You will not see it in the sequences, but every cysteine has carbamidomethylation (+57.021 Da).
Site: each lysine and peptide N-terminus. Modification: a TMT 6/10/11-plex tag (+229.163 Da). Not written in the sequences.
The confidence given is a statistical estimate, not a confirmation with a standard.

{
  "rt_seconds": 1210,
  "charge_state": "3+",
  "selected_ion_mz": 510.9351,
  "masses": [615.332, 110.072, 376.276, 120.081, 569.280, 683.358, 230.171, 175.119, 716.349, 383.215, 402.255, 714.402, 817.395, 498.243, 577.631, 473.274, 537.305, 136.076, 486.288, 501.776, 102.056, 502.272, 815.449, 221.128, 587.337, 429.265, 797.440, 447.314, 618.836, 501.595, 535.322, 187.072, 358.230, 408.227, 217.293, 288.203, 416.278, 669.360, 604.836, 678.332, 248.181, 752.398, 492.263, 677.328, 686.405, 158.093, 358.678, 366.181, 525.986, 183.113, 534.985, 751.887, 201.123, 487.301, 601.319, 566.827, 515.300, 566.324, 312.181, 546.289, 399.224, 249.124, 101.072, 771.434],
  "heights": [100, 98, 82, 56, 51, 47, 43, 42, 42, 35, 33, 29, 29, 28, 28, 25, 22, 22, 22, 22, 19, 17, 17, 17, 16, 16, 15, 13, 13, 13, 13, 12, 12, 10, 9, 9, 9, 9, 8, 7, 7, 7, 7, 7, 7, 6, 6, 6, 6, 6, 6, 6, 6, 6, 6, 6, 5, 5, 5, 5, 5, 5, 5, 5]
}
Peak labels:
* 175.119 = y1
* 312.181 = y2
* 383.215 = y3
* 498.243 = y4
* 569.280 = y5
* 716.349 = y6
* 358.678 = y6^2+
* 817.395 = y7
* 358.230 = b1
* 429.265 = b2
* 486.288 = b3
* 615.332 = b4
* 714.402 = b5
* 815.449 = b6
* 158.093 = y1-NH3
* 797.440 = b6-H2O
* 587.337 = a4
* 686.405 = a5
* 183.113 = int. VT-H2O
* 187.072 = int. GE
* 201.123 = int. VT
* 221.128 = int. TF-CO
* 249.124 = int. TF
* 101.072 = imm. Q
* 102.056 = imm. E
* 110.072 = imm. H
* 120.081 = imm. F
* 230.171 = whole tag
Proposed peptide: QAGEVTFADAHR
Certainty: 0.99
PTMs: only the fixed ones | Elemental formula: C63[13C]4H104N19[15N]O21 | Precursor error: +3.0 ppm | Precursor neutral mass: 1529.783 Da | Order not shown by the fragments: none

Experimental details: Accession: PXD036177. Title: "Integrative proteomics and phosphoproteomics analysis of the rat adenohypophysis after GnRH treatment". Sampled organism(s): Rattus norvegicus. The sample: material: adenohypophysis; multiplexed conditions: negative control and GnRH (gonadorelin) treated. enzyme=trypsin. Spectra from Q Exactive HF, fragmentation method HCD.